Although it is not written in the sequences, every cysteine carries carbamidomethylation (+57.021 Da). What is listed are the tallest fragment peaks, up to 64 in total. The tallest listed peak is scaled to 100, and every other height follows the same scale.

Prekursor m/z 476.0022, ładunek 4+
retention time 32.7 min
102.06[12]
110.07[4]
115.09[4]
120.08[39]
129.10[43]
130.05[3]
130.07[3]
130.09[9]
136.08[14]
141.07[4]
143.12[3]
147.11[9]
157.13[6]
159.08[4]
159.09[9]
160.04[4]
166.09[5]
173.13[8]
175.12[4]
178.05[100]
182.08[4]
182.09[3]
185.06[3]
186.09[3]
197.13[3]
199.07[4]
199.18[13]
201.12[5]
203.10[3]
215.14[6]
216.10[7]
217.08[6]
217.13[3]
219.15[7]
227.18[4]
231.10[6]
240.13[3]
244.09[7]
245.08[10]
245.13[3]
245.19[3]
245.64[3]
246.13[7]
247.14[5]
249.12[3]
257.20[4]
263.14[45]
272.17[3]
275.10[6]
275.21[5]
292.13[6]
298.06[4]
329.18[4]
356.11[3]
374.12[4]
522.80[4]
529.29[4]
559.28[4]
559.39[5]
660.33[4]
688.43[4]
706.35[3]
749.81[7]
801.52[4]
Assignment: LLDEEDAANELEGVKKK
Probability: 0.90
Other candidates: n/a
Mods: none
Formula: C81H137N21O31
Intensity explained: 22%
Cleavages seen: 7 of 16
Observed mass: 1899.980 Da
Peak annotations:
102.06[12] <E immonium>
110.07[4] <unknown>
115.09[4] <unknown>
120.08[39] <unknown>
129.10[43] <y1-18>
130.05[3] <unknown>
130.07[3] <unknown>
130.09[9] <y1-17>
136.08[14] <unknown>
141.07[4] <unknown>
143.12[3] <unknown>
147.11[9] <y1>
157.13[6] <unknown>
159.08[4] <unknown>
159.09[9] <unknown>
160.04[4] <unknown>
166.09[5] <unknown>
173.13[8] <unknown>
175.12[4] <unknown>
178.05[100] <unknown>
182.08[4] <unknown>
182.09[3] <unknown>
185.06[3] <unknown>
186.09[3] <unknown>
197.13[3] <unknown>
199.07[4] <unknown>
199.18[13] <a2>
201.12[5] <unknown>
203.10[3] <unknown>
215.14[6] <unknown>
216.10[7] <unknown>
217.08[6] <unknown>
217.13[3] <unknown>
219.15[7] <unknown>
227.18[4] <b2>
231.10[6] <unknown>
240.13[3] <unknown>
244.09[7] <unknown>
245.08[10] <unknown>
245.13[3] <unknown>
245.19[3] <unknown>
245.64[3] <unknown>
246.13[7] <unknown>
247.14[5] <unknown>
249.12[3] <unknown>
257.20[4] <y2-18>
263.14[45] <unknown>
272.17[3] <unknown>
275.10[6] <unknown>
275.21[5] <y2>
292.13[6] <unknown>
298.06[4] <unknown>
329.18[4] <unknown>
356.11[3] <unknown>
374.12[4] <unknown>
522.80[4] <y9(2+)>
529.29[4] <unknown>
559.28[4] <unknown>
559.39[5] <y5>
660.33[4] <unknown>
688.43[4] <y6>
706.35[3] <unknown>
749.81[7] <unknown>
801.52[4] <y7>

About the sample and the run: The sample under study is from Macrostomum lignano. The sample: strain: DV1. Proteins were proteolysed with trypsin. The fragmentation method was HCD, and the measurements were made on Q Exactive.